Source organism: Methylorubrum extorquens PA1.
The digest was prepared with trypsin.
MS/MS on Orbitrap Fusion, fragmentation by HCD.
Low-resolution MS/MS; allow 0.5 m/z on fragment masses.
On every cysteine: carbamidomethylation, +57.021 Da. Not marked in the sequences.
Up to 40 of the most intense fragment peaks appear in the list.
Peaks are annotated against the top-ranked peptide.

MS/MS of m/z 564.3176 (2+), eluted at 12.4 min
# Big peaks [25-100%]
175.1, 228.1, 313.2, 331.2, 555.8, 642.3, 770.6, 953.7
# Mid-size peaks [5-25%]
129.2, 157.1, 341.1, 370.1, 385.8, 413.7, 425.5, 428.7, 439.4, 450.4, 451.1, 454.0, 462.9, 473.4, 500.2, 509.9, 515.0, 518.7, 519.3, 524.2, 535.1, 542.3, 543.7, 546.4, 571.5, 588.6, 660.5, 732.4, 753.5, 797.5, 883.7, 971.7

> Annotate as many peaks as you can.
175.1	y1
331.2	y2
971.7	y9
515.0	y10(2+)
157.1	b2
228.1	b3
341.1	b4
797.5	b9
953.7	b10
500.2	y4-NH3
642.3	y6-NH3
129.2	a2
313.2	y2-H2O or a4
555.8	prec-H2O(2+)

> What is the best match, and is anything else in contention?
{"VGAIQAAGERR": "secure"}

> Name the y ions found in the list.
y1, y2, y9 and y10.

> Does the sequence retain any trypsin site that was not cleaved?
Yes; the enzyme missed 1, after R10.

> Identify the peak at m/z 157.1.
Peak at m/z 157.1, assigned b2: the first 2 residues (VG), charge 1+.

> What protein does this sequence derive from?
Pseudouridine synthase (KEC54_21785, A0AAX3WC06), residues 379 to 389.